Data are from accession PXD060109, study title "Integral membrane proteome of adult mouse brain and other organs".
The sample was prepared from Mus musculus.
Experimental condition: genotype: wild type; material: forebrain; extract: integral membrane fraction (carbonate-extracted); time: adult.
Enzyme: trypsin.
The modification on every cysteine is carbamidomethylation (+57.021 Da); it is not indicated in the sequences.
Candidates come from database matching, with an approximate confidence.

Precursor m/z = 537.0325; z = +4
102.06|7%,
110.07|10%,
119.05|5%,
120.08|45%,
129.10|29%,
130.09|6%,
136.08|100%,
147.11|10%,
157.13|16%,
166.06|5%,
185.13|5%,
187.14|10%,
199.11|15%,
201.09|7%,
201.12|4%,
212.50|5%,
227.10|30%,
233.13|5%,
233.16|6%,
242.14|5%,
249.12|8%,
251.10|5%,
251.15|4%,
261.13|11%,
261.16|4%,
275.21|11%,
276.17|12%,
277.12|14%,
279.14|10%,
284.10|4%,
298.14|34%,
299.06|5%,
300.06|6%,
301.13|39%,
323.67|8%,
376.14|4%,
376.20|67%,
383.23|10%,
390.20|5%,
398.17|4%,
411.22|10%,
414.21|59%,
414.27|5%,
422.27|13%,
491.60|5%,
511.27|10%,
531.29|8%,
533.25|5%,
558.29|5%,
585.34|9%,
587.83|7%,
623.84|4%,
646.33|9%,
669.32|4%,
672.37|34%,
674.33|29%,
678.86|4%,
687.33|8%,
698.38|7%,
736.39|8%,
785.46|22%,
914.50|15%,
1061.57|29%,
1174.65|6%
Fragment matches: 147.11 y(1), 275.21 y(2), 422.27 y(3), 585.34 y(4), 672.37 y(5), 785.46 y(6), 914.50 y(7), 1061.57 y(8), 531.29 y(8)^2+, 1174.65 y(9), 587.83 y(9)^2+, 736.39 y(12)^2+, 301.13 b(2), 414.21 b(3), 511.27 b(4), 674.33 b(5), 129.10 y(1)-H2O, 130.09 y(1)-NH3, 678.86 y(11)-H2O^2+, 646.33 a(5), 157.13 internal-AI-CO, 185.13 internal-AI, 199.11 internal-PE-CO, 201.09 internal-EA, 201.12 internal-IS, 227.10 internal-PE, 233.16 internal-IF-CO, 249.12 internal-FE-CO, 251.10 internal-SY, 251.15 internal-HL, 261.16 internal-IF, 276.17 internal-FK, 277.12 internal-FE, 298.14 internal-PEA, 390.20 internal-IFE, 398.17 internal-SYF, 411.22 internal-PEAI, 558.29 internal-PEAIF, 687.33 internal-PEAIFE, 102.06 immonium E, 110.07 immonium H, 120.08 immonium F, 136.08 immonium Y
Peptide candidates:
1) YHLPYPEAIFEISYFKK - 99%
Mods: none
Elemental formula: C107H149N21O26
Calculated monoisotopic mass: 2144.0983 Da
Bond coverage: 13 of 16
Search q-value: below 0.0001
Protein match: NAD-dependent protein deacetylase sirtuin-2 (Sirt2, Q8VDQ8)
Location: 110-126
Taxon: Mus musculus
Observed mass: 2144.101 Da
Order not shown by the fragments: Y1-H2, P6-A8